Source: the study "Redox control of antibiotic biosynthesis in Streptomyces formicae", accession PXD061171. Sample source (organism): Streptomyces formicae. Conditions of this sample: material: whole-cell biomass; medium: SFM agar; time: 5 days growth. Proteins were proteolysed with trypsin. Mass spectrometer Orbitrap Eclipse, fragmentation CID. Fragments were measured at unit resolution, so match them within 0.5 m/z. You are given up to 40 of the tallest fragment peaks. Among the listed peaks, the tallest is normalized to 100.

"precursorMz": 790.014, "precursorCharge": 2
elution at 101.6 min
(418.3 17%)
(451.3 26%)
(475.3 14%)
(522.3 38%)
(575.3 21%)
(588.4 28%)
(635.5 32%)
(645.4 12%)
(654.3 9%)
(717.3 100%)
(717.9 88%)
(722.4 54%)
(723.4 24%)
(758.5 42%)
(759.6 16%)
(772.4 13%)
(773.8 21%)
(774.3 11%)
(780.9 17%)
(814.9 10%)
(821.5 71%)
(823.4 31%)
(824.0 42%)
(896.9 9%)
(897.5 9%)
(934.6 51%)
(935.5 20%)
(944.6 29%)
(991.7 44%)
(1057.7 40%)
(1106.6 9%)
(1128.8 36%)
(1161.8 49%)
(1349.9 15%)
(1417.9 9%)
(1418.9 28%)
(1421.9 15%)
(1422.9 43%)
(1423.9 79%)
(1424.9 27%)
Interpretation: [+304.2071]-LGIGLWLAK[+304.2071]
P(correct): 99%
PTMs: a TMTpro tag on the N-terminus and a TMTpro tag on K9
Matched intensity: 47%
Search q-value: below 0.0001
Neutral mass: 1578.013 Da
Residues the ladder does not order: none
Annotated peaks:
451.3: y1
522.3: y2
635.5: y3
821.5: y4
934.6: y5
991.7: y6
1161.8: y8
418.3: b1
475.3: b2
588.4: b3
645.4: b4
758.5: b5
944.6: b6
1057.7: b7
1128.8: b8
780.9: p-H2O^2
759.6: b5 iso1
935.5: y5 iso1